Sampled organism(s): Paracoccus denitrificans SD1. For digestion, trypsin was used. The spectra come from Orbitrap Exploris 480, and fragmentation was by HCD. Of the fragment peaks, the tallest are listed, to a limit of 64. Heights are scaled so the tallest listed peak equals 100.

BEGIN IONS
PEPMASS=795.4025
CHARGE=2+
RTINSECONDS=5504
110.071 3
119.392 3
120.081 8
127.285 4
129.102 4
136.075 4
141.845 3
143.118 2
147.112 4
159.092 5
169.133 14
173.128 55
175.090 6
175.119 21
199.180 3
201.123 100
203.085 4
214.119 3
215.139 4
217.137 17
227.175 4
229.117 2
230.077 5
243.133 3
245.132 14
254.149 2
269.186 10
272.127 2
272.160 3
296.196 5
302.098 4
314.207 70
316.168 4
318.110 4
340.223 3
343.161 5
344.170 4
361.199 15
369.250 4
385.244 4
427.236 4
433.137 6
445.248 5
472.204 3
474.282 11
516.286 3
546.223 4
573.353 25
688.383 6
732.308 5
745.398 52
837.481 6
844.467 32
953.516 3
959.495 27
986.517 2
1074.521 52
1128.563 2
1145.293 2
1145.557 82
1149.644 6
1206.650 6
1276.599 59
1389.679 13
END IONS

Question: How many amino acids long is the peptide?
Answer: Residue count: 14.

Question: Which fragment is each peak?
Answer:
175.119: y1 +R
361.199: y2 +W
474.282: y3 +I
573.353: y4 +V
688.383: y5 +D
745.398: y6 +G
844.467: y7 +V
959.495: y8 +D
1074.521: y9 +D
1145.557: y10 +A
1276.599: y11 +M
1389.679: y12 +L
201.123: b2 +SL
314.207: b3 +L
445.248: b4 +M
516.286: b5 +A
344.170: y2-NH3
296.196: b3-H2O
427.236: b4-H2O
173.128: a2
175.090: int MA-CO
199.180: int LL-CO
203.085: int MA
217.137: int LM-CO
227.175: int LL
245.132: int LM
302.098: int ADD
316.168: int LMA
318.110: int MAD
433.137: int MADD
159.092: imm. W

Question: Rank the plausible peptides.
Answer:
#1 SLLMADDVGDVIWR (confidence 0.99)

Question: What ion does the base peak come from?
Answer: The signal at m/z 201.123 corresponds to b2, namely the first 2 residues (SL), charge 1+.

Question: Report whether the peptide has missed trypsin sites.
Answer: There are none.

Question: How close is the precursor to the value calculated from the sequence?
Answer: The expected m/z is 795.4032, making the error -0.9 ppm.

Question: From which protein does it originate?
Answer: Putative L-sorbosone dehydrogenase (Pden_1949, A1B3E7), residues 412 to 425.